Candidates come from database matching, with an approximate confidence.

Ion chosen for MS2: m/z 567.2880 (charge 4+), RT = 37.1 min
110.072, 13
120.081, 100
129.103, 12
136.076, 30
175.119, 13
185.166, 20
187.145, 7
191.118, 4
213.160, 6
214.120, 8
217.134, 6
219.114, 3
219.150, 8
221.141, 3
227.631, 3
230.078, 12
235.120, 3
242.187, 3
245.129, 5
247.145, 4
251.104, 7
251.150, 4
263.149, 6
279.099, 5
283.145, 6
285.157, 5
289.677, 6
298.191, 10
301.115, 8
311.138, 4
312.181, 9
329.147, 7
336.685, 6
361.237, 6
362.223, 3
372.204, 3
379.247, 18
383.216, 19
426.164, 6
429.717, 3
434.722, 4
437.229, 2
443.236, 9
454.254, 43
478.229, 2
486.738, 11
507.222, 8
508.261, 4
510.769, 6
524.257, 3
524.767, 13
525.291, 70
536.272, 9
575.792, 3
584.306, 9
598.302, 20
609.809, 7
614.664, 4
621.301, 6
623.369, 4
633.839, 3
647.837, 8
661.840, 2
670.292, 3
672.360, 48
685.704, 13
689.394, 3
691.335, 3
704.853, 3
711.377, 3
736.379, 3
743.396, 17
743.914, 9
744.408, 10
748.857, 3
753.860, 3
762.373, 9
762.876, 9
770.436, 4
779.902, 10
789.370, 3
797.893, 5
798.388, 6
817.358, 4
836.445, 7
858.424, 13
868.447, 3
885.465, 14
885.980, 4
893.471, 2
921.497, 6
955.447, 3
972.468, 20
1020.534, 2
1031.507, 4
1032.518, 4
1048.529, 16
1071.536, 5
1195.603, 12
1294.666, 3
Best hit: KLHPFFDYFVNDAFAAAHR (very strong)
Modifications: none
Formula: C109H148N28O26
Calculated monoisotopic mass: 2265.1120 Da
Precursor error: +4.8 ppm
Share of listed intensity explained: 81%
Backbone bonds with an ion: 16 of 18
Species: Methanococcus maripaludis
Neutral mass: 2265.123 Da
Annotated peaks: Imm-H 110.07, Imm-F 120.08, Imm-Y 136.08, y1 175.12, int AF-CO 191.12, int VN 214.12, int PF-CO 217.13, int AF 219.11, int FV-CO 219.15, y4++ 227.63, int ND 230.08, int HP 235.12, b2 242.19, int PF 245.13, int FV 247.15, int DY-CO 251.10, int LH 251.15, y5++ 263.15, int DY 279.10, int YF-CO 283.15, int NDA 301.12, int YF 311.14, y2 312.18, int VND 329.15, y6++ 336.69, b3-H2O 361.24, b3-NH3 362.22, y7++ 372.20, b3 379.25, y3 383.22, int FDY 426.16, y8++ 429.72, b7-NH3++ 434.72, y4-NH3 437.23, b7++ 443.24, y4 454.25, y9-NH3++ 478.23, y9++ 486.74, int PFFD 507.22, y5-NH3 508.26, b8++ 524.77, y5 525.29, y10++ 536.27, b9++ 598.30, y11++ 609.81, b5 623.37, b10++ 647.84, int PFFDY 670.29, y6 672.36, y12++ 691.34, b11++ 704.85, y7 743.40, y13++ 748.86, b12-NH3++ 753.86, b12++ 762.37, b12++ iso1 762.88, b6 770.44, b13++ 797.89, b13++ iso1 798.39, int PFFDYF 817.36, y8 858.42, b7 885.47, y9-NH3 955.45, y9 972.47, a8 1020.53, b8-NH3 1031.51, b8-NH3 iso1 1032.52, b8 1048.53, y10 1071.54, b9 1195.60, b10 1294.67

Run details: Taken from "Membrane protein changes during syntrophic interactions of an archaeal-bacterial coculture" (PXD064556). Species in the dataset: Nitratidesulfovibrio vulgaris str. Hildenborough and Methanococcus maripaludis S2. The sample: material: whole cells; medium: CCMA medium, anaerobic, 37 °C; time: stationary phase. Enzymatic digestion was performed using trypsin. For these measurements the instrument was Orbitrap Exploris 480 and fragmentation was done by HCD.